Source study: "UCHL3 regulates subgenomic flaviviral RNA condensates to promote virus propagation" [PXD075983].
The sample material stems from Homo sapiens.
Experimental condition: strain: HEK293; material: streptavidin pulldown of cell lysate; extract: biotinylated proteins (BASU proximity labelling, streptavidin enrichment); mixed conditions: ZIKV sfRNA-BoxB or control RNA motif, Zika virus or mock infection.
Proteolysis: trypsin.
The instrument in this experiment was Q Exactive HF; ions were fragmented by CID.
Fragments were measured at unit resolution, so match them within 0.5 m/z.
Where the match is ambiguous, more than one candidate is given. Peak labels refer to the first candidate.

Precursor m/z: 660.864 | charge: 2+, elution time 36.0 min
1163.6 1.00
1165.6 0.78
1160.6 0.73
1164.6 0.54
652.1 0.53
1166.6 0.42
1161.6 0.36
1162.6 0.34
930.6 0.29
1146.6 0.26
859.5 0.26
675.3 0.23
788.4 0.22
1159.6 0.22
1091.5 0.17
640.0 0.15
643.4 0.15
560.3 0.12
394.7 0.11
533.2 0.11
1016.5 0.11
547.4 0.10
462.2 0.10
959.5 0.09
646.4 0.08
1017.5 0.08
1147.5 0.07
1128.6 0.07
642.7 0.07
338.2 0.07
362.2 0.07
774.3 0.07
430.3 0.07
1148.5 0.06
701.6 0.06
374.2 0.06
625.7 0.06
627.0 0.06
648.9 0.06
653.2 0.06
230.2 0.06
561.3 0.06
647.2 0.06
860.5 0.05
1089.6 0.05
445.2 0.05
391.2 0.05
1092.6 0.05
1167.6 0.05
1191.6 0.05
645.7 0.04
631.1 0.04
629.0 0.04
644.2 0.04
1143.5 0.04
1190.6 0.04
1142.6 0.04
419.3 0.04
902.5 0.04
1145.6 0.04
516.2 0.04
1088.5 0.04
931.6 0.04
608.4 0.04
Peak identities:
- precursor-H2O++, 652.1
- b7, 930.6
- b9, 1146.6
- b6, 859.5
- b4, 675.3
- b5, 788.4
- y5, 533.2
- b3, 547.4
- y4, 462.2
- y9, 959.5
- y6, 646.4
- b9 13C, 1147.5
- b9-H2O, 1128.6
- b1, 362.2
- y7, 774.3
- y3-NH3, 374.2
- b6 13C, 860.5
- y4-NH3, 445.2
- b2, 419.3
- y8, 902.5
- y5-NH3, 516.2
- b7 13C, 931.6
Top hit: (+304.21)-GGQQLAASER
Probability correct: 0.99
Chemical formula: C48[13C]7H94N16[15N]2O19
Matched intensity: 30%
Bond coverage: 8 of 9
Protein: Obscurin-like protein 1 (OBSL1, O75147)
Protein's organism: Homo sapiens
Neutral mass: 1319.713 Da